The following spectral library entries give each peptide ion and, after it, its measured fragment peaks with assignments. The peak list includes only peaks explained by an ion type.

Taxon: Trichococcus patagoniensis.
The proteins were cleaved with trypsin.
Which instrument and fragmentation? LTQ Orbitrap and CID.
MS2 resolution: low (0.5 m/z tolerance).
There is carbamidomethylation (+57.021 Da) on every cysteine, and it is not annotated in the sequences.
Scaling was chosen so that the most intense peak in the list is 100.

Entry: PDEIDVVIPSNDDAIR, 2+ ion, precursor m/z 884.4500
359.3 : 10 y3;
455.0 : 8 b4;
474.1 : 10 y4;
570.3 : 30 b5;
669.0 : 20 b6;
703.4 : 3 y6;
740.3 : 7 a7;
750.1 : 19 b7-H2O;
768.0 : 93 b7;
869.2 : 8 y8-H2O;
870.4 : 9 y8-NH3;
978.3 : 3 b9;
1000.4 : 100 y9;
1099.6 : 36 y10;
1198.5 : 10 y11;
1294.2 : 9 b12;
1409.4 : 3 b13
ID confidence: 0.99